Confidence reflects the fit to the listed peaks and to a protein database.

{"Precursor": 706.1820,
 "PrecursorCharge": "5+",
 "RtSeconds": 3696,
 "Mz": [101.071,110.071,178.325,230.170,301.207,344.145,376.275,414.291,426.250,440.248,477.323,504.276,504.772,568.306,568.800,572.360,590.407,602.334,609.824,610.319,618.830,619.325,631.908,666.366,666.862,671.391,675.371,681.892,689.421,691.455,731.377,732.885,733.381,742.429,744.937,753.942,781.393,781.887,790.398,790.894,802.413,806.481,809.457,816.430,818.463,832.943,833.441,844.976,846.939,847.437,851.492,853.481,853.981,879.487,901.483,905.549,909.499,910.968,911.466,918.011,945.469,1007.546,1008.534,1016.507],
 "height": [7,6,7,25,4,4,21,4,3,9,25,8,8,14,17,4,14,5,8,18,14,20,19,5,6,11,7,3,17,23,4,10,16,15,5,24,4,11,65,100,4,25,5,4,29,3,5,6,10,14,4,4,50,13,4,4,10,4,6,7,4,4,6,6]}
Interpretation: [TMT6plex]-ALQEAHQQTLDDLQAEEDK[TMT6plex]VN[Deamidated]TLTK[TMT6plex]
Estimated probability: 99%
Elemental formula: C143[13C]12H255N36[15N]3O53
Calculated monoisotopic mass: 3525.8771 Da
Precursor error: -1.0 ppm
Precursor neutral mass: 3525.874 Da
Order not shown by the fragments: Q3-E4
Fragment ions:
101.071 imm Q
110.071 imm H
230.170 cleaved tag
301.207 b1
344.145 internal LDD
376.275 y1
414.291 b2
440.248 b6(2+)
477.323 y2
504.276 b7(2+)
568.306 b8(2+)
572.360 internal DK[TMT6plex]V
590.407 y3
602.334 internal EDK[TMT6plex]
609.824 b9-H2O(2+)
610.319 b9-NH3(2+)
618.830 b9(2+)
631.908 y7(2+)
666.366 b10-H2O(2+)
666.862 b10-NH3(2+)
671.391 b4
675.371 b10(2+)
689.421 y8(2+)
691.455 y4
731.377 internal EEDK[TMT6plex]
732.885 b11(2+)
733.381 b11(2+) isotope
742.429 b5
744.937 y9-H2O(2+)
753.942 y9(2+)
781.393 b12-H2O(2+)
781.887 b12-NH3(2+)
790.398 b12(2+)
790.894 b12(2+) isotope
806.481 y5
809.457 y10-H2O(2+)
818.463 y10(2+)
844.976 y11-H2O(2+)
846.939 b13(2+)
847.437 b13(2+) isotope
851.492 a6
853.981 y11(2+)
879.487 b6
905.549 y6
909.499 y12-NH3(2+)
910.968 b14(2+)
911.466 b14(2+) isotope
918.011 y12(2+)
1007.546 b7

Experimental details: Organism(s): Mus musculus. Sample details: strain: C57BL/6J; material: quadriceps muscle; extract: TiO2 phosphopeptide enrichment (acetyl-lysine flow-through); sex: female; mixed groups: young, aged, aged + Corylin, pooled reference. The proteins were cleaved with trypsin. The peptides were measured on Orbitrap Fusion Lumos.